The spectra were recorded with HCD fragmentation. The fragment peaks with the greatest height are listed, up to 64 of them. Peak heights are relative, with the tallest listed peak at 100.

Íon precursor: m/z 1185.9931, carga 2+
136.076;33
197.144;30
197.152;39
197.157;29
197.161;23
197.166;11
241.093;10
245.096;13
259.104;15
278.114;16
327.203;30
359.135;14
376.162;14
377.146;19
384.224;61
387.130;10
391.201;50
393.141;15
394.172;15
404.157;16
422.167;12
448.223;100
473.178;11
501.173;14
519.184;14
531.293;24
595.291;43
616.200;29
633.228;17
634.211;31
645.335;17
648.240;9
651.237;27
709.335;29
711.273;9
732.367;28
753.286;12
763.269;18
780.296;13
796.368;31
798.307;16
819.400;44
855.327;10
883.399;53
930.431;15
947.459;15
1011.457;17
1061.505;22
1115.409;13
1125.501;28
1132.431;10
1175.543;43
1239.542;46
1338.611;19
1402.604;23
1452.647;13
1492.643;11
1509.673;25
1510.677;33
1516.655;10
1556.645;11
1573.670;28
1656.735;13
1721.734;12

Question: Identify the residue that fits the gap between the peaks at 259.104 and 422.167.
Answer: Difference 163.063, in line with tyrosine (Y) (residue mass 163.063).

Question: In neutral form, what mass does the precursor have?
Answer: 2369.972 Da. Working: subtract the proton mass 1.00728 from the m/z, then multiply by 2.

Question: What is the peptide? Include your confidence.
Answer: GGGSYNDFGNYNNQSSNFGPM(+15.99)K (confidence 0.99)

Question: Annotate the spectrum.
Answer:
| m/z | ion |
|---|---|
| 391.201 | y3 |
| 448.223 | y4 |
| 595.291 | y5 |
| 709.335 | y6 |
| 796.368 | y7 |
| 883.399 | y8 |
| 1011.457 | y9 |
| 1125.501 | y10 |
| 1239.542 | y11 |
| 1402.604 | y12 |
| 1516.655 | y13 |
| 1573.670 | y14 |
| 259.104 | b4 |
| 422.167 | b5 |
| 651.237 | b7 |
| 798.307 | b8 |
| 855.327 | b9 |
| 1132.431 | b11 |
| 327.203 | y3-CH4SO |
| 384.224 | y4-CH4SO |
| 531.293 | y5-CH4SO |
| 645.335 | y6-CH4SO |
| 732.367 | y7-CH4SO |
| 819.400 | y8-CH4SO |
| 947.459 | y9-CH4SO |
| 1061.505 | y10-CH4SO |
| 1175.543 | y11-CH4SO |
| 1338.611 | y12-CH4SO |
| 1452.647 | y13-CH4SO |
| 1509.673 | y14-CH4SO |
| 1556.645 | y14-NH3 |
| 1656.735 | y15-CH4SO |
| 241.093 | b4-H2O |
| 404.157 | b5-H2O |
| 519.184 | b6-NH3 |
| 633.228 | b7-H2O |
| 634.211 | b7-NH3 |
| 780.296 | b8-H2O |
| 1115.409 | b11-NH3 |
| 394.172 | a5 |
| 245.096 | int. PM(+15.99) |
| 278.114 | int. YN |
| 377.146 | int. NDF |
| 393.141 | int. YND |
| 136.076 | immonium Y |
| 1510.677 | y14-CH4SO isotope |

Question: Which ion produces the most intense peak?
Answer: mz=448.223; ion=y4; description=the last 4 residues (GPMK), charge 1+

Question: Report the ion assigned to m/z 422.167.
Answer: Ion: b5. m/z: 422.167. Corresponds to the first 5 residues (GGGSY), charge 1+.